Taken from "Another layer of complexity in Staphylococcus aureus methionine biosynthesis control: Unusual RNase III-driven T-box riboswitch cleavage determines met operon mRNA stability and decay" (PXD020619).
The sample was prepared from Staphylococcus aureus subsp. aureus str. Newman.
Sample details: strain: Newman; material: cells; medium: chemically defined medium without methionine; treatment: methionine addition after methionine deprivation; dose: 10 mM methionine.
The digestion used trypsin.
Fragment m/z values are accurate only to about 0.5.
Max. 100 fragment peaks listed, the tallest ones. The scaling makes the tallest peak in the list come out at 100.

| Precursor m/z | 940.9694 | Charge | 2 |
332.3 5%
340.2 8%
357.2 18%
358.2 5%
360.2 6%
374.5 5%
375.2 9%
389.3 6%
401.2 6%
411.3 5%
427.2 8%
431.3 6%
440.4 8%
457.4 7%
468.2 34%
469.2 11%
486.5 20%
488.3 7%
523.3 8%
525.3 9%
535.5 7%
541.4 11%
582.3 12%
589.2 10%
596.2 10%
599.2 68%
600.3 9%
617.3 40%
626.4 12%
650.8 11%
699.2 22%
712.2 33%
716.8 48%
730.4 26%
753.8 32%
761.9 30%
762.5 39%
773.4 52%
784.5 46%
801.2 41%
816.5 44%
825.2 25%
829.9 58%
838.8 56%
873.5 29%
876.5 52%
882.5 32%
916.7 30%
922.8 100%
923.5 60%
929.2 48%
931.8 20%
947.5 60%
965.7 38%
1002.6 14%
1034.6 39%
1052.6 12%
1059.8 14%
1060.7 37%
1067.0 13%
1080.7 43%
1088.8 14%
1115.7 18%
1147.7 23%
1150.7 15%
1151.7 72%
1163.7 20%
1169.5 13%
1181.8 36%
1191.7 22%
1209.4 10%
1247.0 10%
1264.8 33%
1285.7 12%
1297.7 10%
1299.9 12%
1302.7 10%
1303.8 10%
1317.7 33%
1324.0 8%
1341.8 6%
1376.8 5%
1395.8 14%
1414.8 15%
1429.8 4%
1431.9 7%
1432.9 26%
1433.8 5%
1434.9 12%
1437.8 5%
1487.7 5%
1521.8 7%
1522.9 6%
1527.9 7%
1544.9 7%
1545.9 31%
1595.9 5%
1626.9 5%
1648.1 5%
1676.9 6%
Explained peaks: {"340.2": "b3-H2O", "431.3": "y4-H2O", "468.2": "b4-H2O", "486.5": "b4", "599.2": "b5-H2O", "617.3": "b5", "730.4": "b6", "762.5": "y13^2", "784.5": "b7-NH3", "876.5": "y15^2", "916.7": "b8", "965.7": "y8", "1034.6": "b9-H2O", "1052.6": "b9", "1080.7": "y9", "1151.7": "y10", "1163.7": "b10-H2O", "1181.8": "b10", "1264.8": "y11", "1299.9": "b11-H2O", "1317.7": "b11", "1395.8": "y12", "1414.8": "b12-H2O", "1432.9": "b12", "1433.8": "b12 13C", "1527.9": "b13-H2O", "1545.9": "b13", "1676.9": "b14"}
Candidate: EIDQMIADK(+8)EK(+8)DIMSV
Estimated probability: 0.99
Modified residues: a heavy SILAC label on K9 and a heavy SILAC label on K11 | Molecular formula: C66[13C]12H133N15[15N]4O29S2 | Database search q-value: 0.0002 | Measured neutral mass: 1879.924 Da | Order taken from the database: I2-D3, S15-V16